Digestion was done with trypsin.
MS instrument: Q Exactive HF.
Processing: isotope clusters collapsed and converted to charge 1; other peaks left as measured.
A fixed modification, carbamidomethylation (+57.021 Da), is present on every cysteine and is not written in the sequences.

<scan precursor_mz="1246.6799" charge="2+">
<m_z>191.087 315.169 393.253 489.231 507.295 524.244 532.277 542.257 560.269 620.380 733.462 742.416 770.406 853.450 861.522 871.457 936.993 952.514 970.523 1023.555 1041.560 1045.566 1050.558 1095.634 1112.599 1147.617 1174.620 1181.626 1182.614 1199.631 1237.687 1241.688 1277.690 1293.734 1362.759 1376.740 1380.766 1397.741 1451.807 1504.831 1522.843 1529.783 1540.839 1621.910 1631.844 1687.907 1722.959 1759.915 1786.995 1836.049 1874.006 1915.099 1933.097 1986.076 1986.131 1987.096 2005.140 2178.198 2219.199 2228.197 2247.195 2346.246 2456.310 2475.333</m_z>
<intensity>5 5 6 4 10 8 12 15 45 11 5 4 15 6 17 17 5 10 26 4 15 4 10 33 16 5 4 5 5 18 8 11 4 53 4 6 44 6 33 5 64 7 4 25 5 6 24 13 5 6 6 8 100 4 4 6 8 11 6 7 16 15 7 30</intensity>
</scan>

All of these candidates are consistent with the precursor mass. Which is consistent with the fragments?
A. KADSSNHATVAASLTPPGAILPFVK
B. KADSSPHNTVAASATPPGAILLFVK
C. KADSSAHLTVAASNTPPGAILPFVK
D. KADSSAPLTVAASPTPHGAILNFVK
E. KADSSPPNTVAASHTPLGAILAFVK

D, which is KADSSAPLTVAASPTPHGAILNFVK. Ion matches (b and y): 8 for A, 8 for B, 10 for C, 32 for D and 8 for E.

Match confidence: confident, 99%
Ions assigned: 393.253 (y3) | 507.295 (y4) | 620.380 (y5) | 733.462 (y6) | 861.522 (y8) | 1095.634 (y10) | 1293.734 (y12) | 1380.766 (y13) | 1451.807 (y14) | 1522.843 (y15) | 1621.910 (y16) | 1722.959 (y17) | 1836.049 (y18) | 1933.097 (y19) | 2178.198 (y22) | 315.169 (b3) | 489.231 (b5) | 560.269 (b6) | 770.406 (b8) | 871.457 (b9) | 970.523 (b10) | 1041.560 (b11) | 1112.599 (b12) | 1199.631 (b13) | 1397.741 (b15) | 1631.844 (b17) | 1759.915 (b19) | 936.993 (b20^2) | 1986.076 (b21) | 1050.558 (b22^2) | 2247.195 (b23) | 2346.246 (b24) | 1362.759 (y13-H2O) | 1504.831 (y15-H2O) | 1915.099 (y19-H2O) | 1986.131 (y20-H2O) | 1987.096 (y20-NH3) | 542.257 (b6-H2O) | 853.450 (b9-H2O) | 952.514 (b10-H2O) | 1023.555 (b11-H2O) | 1181.626 (b13-H2O) | 532.277 (a6) | 742.416 (a8) | 2219.199 (a23) | 1237.687 (prec-H2O^2)